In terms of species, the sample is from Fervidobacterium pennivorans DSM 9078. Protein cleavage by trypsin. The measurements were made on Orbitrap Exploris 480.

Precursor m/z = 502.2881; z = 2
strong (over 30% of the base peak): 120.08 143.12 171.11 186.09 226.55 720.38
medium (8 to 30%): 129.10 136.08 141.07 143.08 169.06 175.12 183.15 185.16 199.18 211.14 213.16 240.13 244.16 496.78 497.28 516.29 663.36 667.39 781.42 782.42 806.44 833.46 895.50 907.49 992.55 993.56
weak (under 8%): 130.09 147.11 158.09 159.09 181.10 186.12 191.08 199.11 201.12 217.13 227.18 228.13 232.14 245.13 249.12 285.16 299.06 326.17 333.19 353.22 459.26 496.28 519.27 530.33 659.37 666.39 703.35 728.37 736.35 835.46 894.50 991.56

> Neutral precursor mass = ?
Subtract 1.00728 from the m/z and multiply the result by 2: 1002.562 Da.

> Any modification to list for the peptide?
No.

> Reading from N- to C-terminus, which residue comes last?
R, arginine.

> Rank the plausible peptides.
#1 GIIGFGNIGR (99%)

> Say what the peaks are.
y1 (175.12) | y2 (232.14) | y4 (459.26) | y5 (516.29) | y6 (663.36) | y7 (720.38) | y8 (833.46) | b2 (171.11) | y1-NH3 (158.09) | y7-NH3 (703.35) | a2 (143.12) | int. II-CO (199.18) | int. II (227.18) | int. NI (228.13) | int. GNI (285.16) | immonium F (120.08)

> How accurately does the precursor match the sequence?
The calculated m/z comes out at 502.2878, for an error of +0.6 ppm.

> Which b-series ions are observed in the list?
b2.